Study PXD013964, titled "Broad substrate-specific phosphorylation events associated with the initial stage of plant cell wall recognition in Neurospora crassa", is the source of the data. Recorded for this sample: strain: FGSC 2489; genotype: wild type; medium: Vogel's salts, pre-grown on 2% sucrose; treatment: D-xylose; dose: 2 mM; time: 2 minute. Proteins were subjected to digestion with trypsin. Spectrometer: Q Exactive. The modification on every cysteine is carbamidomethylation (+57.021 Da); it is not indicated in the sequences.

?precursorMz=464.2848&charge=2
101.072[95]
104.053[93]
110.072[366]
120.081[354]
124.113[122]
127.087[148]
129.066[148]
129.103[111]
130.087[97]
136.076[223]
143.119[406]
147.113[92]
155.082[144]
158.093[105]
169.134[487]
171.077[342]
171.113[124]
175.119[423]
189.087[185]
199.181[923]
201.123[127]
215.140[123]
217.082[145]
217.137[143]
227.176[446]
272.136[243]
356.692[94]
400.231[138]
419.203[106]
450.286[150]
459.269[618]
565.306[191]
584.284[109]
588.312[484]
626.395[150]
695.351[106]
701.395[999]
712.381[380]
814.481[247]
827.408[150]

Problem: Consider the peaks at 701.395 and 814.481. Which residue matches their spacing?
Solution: The interval measures 113.086 and matches leucine or isoleucine (L/I), residue mass 113.084.

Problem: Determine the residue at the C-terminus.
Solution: Arginine (R).

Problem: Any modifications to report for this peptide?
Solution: Modifications to report: none.

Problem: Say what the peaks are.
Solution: 175.119 -> y1, 459.269 -> y4, 588.312 -> y5, 701.395 -> y6, 814.481 -> y7, 227.176 -> b2, 158.093 -> y1-NH3, 272.136 -> y2-NH3, 199.181 -> a2, 143.119 -> int. GI-CO, 171.113 -> int. GI

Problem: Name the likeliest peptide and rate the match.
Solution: ILLEGINR
Estimated confidence: 99%